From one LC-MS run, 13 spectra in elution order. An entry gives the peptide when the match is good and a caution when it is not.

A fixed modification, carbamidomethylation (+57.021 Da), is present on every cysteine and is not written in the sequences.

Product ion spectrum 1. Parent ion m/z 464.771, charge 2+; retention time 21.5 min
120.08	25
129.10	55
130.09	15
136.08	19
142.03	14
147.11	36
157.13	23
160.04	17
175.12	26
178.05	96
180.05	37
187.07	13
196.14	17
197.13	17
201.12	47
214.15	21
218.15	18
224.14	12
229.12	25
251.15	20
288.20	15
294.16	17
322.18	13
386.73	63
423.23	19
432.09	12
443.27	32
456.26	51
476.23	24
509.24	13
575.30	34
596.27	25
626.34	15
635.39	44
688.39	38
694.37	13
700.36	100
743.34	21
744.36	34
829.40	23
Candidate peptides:
1. (+43.01)-IHGVGFKK, probability 0.35
Measured neutral mass: 927.527 Da
Marked peaks:
y7++ 386.73
a1 129.10
precursor-NH3++ 456.26
y6 635.39
y1 147.11
imm(F) 120.08
b2 294.16
y1-NH3 130.09

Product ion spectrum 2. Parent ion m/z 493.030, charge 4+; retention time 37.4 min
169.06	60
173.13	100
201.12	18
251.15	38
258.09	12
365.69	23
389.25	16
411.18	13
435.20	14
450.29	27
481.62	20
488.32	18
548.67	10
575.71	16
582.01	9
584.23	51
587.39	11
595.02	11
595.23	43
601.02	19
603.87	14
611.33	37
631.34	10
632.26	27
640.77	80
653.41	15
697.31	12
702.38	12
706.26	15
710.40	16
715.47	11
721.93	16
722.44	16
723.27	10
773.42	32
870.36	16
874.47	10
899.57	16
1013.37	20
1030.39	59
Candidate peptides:
1. AN(-17.03)GTTVHVGIHPSKVVITR, probability 0.70
Measured neutral mass: 1968.091 Da
Marked peaks:
b2 169.06
y8++ 450.29
y13+++ 481.62
y17+++ 601.02
y4 488.32
y8 899.57
y3 389.25
y13++ isotope 722.44
y13++ 721.93
y12++ 653.41
y11++ 603.87
y5 587.39
y16+++ 582.01

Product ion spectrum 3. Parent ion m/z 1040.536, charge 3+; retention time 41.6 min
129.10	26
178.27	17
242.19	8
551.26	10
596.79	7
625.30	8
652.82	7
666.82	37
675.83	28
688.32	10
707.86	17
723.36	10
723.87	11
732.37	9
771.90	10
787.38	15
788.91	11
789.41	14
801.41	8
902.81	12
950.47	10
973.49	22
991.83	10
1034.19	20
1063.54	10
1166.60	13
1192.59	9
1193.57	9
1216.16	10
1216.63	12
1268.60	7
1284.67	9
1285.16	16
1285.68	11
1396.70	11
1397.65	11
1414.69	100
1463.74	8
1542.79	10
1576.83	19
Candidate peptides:
1. ALNDHHVYLEGTLLKPNMVTAGHACTKK picked at isotope +1, probability 0.90
Theoretical neutral mass: 3117.5852 Da | Matched intensity: 84% | From protein: Fructose-bisphosphate aldolase B (Aldob, Q91Y97) | Location: 216-243 | Protein's organism: Mus musculus | Measured neutral mass: 3118.586 Da (M+1 peak)
Marked peaks:
y13 1414.69
b12-H2O++ 666.82
b12++ 675.83
y1-H2O 129.10
y9 973.49
precursor-H2O+++ 1034.19
b14 1576.83
y13++ 707.86
y23++ isotope 1285.16
b7 787.38
b14++ isotope 789.41
y21++ 1166.60
y13-NH3 1397.65
b13-NH3++ 723.87
b14++ 788.91
y13-H2O 1396.70
b6 688.32
b5 551.26
b13-H2O++ 723.36
y14++ 771.90
y22++ 1216.16
y14 1542.79
b9 1063.54
b13++ 732.37
y23++ 1284.67
b10 1192.59
y7 801.41
b13 1463.74
b11++ 625.30
int. LK 242.19
b10++ 596.79

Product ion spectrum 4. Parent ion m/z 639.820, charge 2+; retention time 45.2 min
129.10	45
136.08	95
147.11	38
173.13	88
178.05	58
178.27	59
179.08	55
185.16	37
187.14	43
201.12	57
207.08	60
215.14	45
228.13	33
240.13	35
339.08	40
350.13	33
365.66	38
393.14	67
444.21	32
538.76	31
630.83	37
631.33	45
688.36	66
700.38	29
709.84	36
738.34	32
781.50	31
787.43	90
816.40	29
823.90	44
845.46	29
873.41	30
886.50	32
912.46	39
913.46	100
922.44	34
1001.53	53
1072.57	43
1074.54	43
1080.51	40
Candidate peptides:
1. (+43.01)-YADVVTTTTHK, probability 0.90
Theoretical neutral mass: 1277.6252 Da | Matched intensity: 34% | From protein: Serine hydroxymethyltransferase, mitochondrial (Shmt2, Q9CZN7) | Location: 270-280 | Protein's organism: Mus musculus | Measured neutral mass: 1277.625 Da
Marked peaks:
imm(Y) 136.08
y7 787.43
b3 393.14
y6 688.36
b1 207.08
a1 179.08
y9 1001.53
y1-H2O 129.10
y10 1072.57
y1 147.11
y8 886.50

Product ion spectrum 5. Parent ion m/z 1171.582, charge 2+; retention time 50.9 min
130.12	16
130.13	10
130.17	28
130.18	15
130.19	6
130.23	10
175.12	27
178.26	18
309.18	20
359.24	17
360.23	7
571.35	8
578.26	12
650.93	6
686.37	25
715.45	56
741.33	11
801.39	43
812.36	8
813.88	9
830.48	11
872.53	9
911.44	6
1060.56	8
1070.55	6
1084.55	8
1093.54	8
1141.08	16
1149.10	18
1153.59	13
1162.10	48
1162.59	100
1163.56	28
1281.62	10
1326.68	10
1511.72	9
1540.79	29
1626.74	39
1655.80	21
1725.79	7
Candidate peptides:
1. LGLMRDDTLHETEDVKEAIR picked at isotope +1, probability 0.90
Theoretical neutral mass: 2340.1744 Da | Matched intensity: 63% | From protein: Cytochrome b-c1 complex subunit 7 (Uqcrb, Q9D855) | Location: 30-49 | Protein's organism: Mus musculus | Measured neutral mass: 2341.149 Da (M+1 peak)
Marked peaks:
precursor-NH3++ 1162.59
y6 715.45
precursor-H2O++ 1162.10
b7 801.39
b14 1626.74
y13 1540.79
y1 175.12
b6 686.37
y14 1655.80
y3 359.24
y7 830.48
y11 1326.68
b11 1281.62
b14++ 813.88
b13 1511.72
b5 571.35
y9 1060.56
b15 1725.79

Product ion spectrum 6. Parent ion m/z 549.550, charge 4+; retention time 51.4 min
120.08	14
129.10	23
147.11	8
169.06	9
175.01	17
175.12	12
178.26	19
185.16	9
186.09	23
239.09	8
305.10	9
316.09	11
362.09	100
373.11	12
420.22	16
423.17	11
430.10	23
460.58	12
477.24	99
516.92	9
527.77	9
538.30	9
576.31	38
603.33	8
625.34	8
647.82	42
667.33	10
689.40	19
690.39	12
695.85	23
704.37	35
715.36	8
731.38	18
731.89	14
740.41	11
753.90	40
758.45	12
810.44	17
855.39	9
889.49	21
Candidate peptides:
1. DAK(+43.01)LDKSQIHDIVLVGGSTR, probability 0.15
2. DAKLDK(+43.01)SQIHDIVLVGGSTR, probability 0.10
3. (+43.01)-DAKLDKSQIHDIVLVGGSTR, probability 0.10
Measured neutral mass: 2194.171 Da
Marked peaks, taking the likeliest candidate:
y5 477.24
b11++ 647.82
b13++ 753.90
y6 576.31
b12++ 704.37
b12-NH3++ 695.85
y7 689.40
b14++ 810.44
y4 420.22
y1 175.12
b2-H2O 169.06
y12-NH3++ 625.34

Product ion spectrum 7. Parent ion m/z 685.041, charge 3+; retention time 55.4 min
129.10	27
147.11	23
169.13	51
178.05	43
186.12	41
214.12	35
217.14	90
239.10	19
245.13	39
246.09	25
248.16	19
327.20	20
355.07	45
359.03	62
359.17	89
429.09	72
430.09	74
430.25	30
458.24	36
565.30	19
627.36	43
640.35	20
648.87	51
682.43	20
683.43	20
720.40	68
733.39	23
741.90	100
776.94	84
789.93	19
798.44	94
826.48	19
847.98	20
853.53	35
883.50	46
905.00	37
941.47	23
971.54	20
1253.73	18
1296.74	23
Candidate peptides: no reliable match
Measured neutral mass: 2052.101 Da

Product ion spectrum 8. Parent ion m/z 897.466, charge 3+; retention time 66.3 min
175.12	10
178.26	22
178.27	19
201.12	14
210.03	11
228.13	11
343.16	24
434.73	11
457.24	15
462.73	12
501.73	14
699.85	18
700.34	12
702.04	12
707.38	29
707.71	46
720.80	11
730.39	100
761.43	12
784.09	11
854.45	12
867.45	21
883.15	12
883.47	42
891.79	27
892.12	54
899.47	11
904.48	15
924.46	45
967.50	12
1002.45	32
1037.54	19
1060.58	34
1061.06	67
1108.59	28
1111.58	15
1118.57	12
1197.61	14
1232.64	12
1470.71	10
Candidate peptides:
1. (+43.01)-ALDLDPSKTNVSGGAIALGHPLGGSGSR, probability 0.30
Measured neutral mass: 2689.376 Da
Marked peaks:
y8 730.39
precursor-NH3+++ isotope 892.12
y10 924.46
y23++ 1060.58
y12 1108.59
precursor-NH3+++ 891.79
b3 343.16
y9 867.45
y11 1037.54
b14++ 699.85
y20++ 904.48
b11 1197.61
y10++ 462.73
b2 228.13
y1 175.12

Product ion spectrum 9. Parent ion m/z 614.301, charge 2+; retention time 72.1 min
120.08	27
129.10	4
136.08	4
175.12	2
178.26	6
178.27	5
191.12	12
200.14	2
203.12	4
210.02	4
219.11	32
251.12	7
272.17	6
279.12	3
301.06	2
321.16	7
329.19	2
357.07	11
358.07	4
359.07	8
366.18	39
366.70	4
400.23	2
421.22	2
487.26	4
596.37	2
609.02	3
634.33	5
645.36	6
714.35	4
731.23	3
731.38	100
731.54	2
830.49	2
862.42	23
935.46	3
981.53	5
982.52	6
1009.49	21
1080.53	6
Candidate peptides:
1. FAFMPFSAGPR, probability 0.99
Theoretical neutral mass: 1226.5906 Da | Matched intensity: 75% | From protein: Cytochrome P450 4B1 (Cyp4b1, Q64462) | Location: 441-451 | Protein's organism: Mus musculus | Measured neutral mass: 1226.587 Da | Peptide ends: one end was not made by the enzyme
Marked peaks:
y7 731.38
b3 366.18
b2 219.11
imm(F) 120.08
y8 862.42
y9 1009.49
a2 191.12
int. FM-CO 251.12
y2 272.17
y10 1080.53
y6 634.33
y5 487.26
y7-NH3 714.35
int. FM 279.12
y3 329.19
y4 400.23
y1 175.12

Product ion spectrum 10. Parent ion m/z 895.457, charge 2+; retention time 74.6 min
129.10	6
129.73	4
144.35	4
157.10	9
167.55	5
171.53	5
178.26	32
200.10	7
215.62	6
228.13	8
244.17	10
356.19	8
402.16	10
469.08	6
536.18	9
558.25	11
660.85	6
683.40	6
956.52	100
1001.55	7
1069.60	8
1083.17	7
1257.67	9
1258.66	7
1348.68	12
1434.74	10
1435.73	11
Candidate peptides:
1. (+43.01)-IAQSDYIPTQQDVLR, probability 0.40
Measured neutral mass: 1788.899 Da
Marked peaks:
y8 956.52
y12 isotope 1435.73
b5 558.25
y12 1434.74
int. AQSD 402.16
b1 157.10
b2 228.13
y9 1069.60
b3 356.19
int. AQ 200.10
a1 129.10

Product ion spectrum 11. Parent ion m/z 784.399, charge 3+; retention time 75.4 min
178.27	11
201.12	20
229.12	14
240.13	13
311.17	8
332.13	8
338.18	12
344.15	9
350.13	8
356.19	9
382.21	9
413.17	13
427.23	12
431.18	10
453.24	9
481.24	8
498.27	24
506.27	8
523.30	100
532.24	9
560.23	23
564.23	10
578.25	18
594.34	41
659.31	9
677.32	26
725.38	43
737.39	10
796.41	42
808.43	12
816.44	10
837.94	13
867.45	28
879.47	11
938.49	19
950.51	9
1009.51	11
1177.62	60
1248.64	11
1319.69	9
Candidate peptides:
1. DIDSFVPSK(+43.01)AAPAAAAAMAPPGPR, probability 0.90
Theoretical neutral mass: 2350.1740 Da | Matched intensity: 89% | From protein: Dihydrolipoyllysine-residue acetyltransferase component of pyruvate dehydrogenase complex, mitochondrial (Dlat, Q8BMF4) | Location: 383-406 | Protein's organism: Mus musculus | Measured neutral mass: 2350.175 Da
Marked peaks:
y5 523.30
y13 1177.62
y7 725.38
y8 796.41
y6 594.34
y9 867.45
b6 677.32
int. PSK(+43.01)AA 498.27
b5-H2O 560.23
a2 201.12
y10 938.49
b5 578.25
b2 229.12
b4-H2O 413.17
int. AAP 240.13
y18++ 837.94
int. PSK(+43.01)A 427.23
int. PSK(+43.01)-H2O 338.18
y14 1248.64
y11 1009.51
b4 431.18
y16-NH3++ 737.39
b6-H2O 659.31
y15 1319.69
b3 344.15
int. PAAAA 382.21
int. PSK(+43.01) 356.19
int. PAAAAA 453.24
y5-NH3 506.27
int. AAPA 311.17
int. DSF-H2O 332.13
int. DSF 350.13

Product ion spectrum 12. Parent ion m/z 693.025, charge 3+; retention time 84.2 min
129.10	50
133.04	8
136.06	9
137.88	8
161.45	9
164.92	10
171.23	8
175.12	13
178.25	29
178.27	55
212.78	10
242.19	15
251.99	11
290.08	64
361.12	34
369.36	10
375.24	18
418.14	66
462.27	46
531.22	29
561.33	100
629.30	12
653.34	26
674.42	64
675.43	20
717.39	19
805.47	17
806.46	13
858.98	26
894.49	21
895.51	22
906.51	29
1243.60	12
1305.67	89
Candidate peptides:
1. (+43.01)-DMAGLLKPAACTMLVSSLR, probability 0.90
Theoretical neutral mass: 2076.0530 Da | Matched intensity: 70% | Measured neutral mass: 2076.053 Da
Marked peaks:
y5 561.33
y12 1305.67
b4 418.14
y6 674.42
b2 290.08
y4 462.27
b3 361.12
y8 906.51
b5 531.22
y12++ 653.34
y16++ 858.98
y17++ 894.49
y13++ 717.39
y3 375.24
y7 805.47
int. LK 242.19
y1 175.12
imm(C(cam)) 133.04

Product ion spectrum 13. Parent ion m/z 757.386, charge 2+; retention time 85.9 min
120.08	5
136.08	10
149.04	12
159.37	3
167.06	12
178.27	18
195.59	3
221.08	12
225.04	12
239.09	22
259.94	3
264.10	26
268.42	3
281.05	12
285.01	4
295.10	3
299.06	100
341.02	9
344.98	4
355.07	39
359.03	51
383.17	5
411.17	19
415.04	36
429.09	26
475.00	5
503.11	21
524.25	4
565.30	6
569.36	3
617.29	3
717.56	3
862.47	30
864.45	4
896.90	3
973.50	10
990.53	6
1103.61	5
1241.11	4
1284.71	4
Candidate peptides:
1. (+43.01)-GYFIQPTVFGDVK, probability 0.40
Measured neutral mass: 1512.757 Da
Marked peaks:
y8 862.47
b2 264.10
b3 411.17
y9-NH3 973.50
imm(Y) 136.08
y9 990.53
y5 565.30
a3 383.17
y10 1103.61
imm(F) 120.08
b4 524.25
int. PTVFGD 617.29

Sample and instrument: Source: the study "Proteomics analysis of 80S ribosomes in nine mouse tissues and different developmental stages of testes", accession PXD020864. The sample material stems from Mus musculus. 80S monosomes isolated; proteins extracted in urea buffer, trypsin digested, desalted on tC18 Sep-Pak; nanoLC (Easy-nLC 1200, PepMap C18 trap and 25 cm analytical column) coupled to Orbitrap Fusion Lumos. Digest: trypsin. MS instrument: Orbitrap Fusion Lumos | fragmentation: HCD.